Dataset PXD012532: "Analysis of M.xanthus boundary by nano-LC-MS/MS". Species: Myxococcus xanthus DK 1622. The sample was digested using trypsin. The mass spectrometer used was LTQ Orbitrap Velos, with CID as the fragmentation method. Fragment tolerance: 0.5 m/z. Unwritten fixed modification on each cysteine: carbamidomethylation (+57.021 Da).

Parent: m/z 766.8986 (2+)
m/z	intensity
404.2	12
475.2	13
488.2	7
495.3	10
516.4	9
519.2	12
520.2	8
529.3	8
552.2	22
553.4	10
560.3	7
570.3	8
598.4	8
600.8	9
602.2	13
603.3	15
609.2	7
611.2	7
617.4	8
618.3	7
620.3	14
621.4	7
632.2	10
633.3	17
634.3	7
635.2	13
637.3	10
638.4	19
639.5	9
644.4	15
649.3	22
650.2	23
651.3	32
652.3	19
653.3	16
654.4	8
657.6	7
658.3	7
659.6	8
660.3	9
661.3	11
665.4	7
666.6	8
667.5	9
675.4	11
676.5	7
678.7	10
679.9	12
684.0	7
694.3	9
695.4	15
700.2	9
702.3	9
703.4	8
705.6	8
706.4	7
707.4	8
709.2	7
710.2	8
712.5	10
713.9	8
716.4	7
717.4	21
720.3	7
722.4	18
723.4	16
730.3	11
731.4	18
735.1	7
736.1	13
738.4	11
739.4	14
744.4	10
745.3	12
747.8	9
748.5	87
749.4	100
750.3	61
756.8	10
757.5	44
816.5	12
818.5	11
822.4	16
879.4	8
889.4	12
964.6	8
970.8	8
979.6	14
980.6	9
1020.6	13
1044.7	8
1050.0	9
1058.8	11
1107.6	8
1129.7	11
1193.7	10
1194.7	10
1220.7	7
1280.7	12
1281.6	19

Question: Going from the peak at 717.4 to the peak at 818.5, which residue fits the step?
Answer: The observed gap, 101.1, agrees with the residue mass of threonine (T), 101.0.

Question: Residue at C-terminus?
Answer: Residue: arginine (R).

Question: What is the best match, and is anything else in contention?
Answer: {"NVVTVMATNQAGTAR": 0.99}

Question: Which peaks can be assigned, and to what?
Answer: 404.2 (y4), 475.2 (y5), 495.3 (b5-18), 560.3 (y11^2+), 603.3 (y6), 644.4 (b6), 651.3 (y13-18^2+), 717.4 (y7), 757.5 (parent-18^2+), 816.5 (b8), 818.5 (y8), 889.4 (y9), 1020.6 (y10), 1129.7 (b11), 1220.7 (y12)

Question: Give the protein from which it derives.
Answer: DUF2135 domain-containing protein (MXAN_0582, Q1DES3), residues 93 to 107.

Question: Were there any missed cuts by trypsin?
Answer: The peptide contains none.

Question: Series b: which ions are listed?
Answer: b6, b8 and b11.

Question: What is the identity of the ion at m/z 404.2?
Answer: The m/z 404.2 peak is y4, meaning the last 4 residues (GTAR), charge 1+.